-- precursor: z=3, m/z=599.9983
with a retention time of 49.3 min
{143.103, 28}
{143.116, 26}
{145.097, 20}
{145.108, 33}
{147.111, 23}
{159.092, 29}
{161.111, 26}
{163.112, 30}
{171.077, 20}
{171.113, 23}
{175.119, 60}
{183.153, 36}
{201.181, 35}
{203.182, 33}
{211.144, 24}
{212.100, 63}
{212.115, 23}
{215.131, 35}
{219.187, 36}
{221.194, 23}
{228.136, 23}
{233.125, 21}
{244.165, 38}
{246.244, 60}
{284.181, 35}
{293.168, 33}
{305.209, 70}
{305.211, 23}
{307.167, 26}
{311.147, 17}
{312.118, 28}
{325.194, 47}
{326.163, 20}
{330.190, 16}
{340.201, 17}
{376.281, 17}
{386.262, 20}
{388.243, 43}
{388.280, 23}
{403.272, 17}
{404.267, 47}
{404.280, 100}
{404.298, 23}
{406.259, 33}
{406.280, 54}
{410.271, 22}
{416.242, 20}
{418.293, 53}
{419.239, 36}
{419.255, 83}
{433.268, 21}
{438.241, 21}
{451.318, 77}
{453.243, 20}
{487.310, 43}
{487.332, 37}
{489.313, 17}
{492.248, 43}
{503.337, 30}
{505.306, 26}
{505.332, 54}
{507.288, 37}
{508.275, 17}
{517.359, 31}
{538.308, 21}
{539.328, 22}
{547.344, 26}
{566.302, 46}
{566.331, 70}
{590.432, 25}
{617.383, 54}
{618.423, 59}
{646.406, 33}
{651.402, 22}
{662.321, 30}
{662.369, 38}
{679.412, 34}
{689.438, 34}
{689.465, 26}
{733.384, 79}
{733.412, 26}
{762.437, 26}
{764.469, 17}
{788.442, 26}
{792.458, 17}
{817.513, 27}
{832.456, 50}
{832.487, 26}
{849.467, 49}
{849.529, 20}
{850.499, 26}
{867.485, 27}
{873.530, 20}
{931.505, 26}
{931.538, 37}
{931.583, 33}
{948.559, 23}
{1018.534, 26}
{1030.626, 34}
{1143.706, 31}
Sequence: (itraq8)-NFLTSVVAGLSTER (99%)
Modified residues: an iTRAQ 8-plex tag on the N-terminus; Formula: C72[13C]7H132N21[15N]O25; Theoretical neutral mass: 1796.9939 Da; Share of listed intensity explained: 20%; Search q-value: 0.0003; Organism: Felis catus; Precursor neutral mass: 1796.973 Da; Stretches of unproven order: A8-L10, S11-E13
Annotated peaks: 175.119: y1+, 492.248: y4+, 733.384: y7+, 832.456: y8+, 931.505: y9+, 1018.534: y10+, 419.255: b1+, 566.331: b2+, 679.412: b3+, 867.485: b5+, 662.369: b3-NH3+, 762.437: b4-H2O+, 849.467: b5-H2O+, 948.559: b6-H2O+, 651.402: a3+, 305.211: intact tag

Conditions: The material is from Felis catus. Sample conditions: time: 7 days post-infection. The proteins underwent trypsin digestion. The instrument in this experiment was TripleTOF 5600.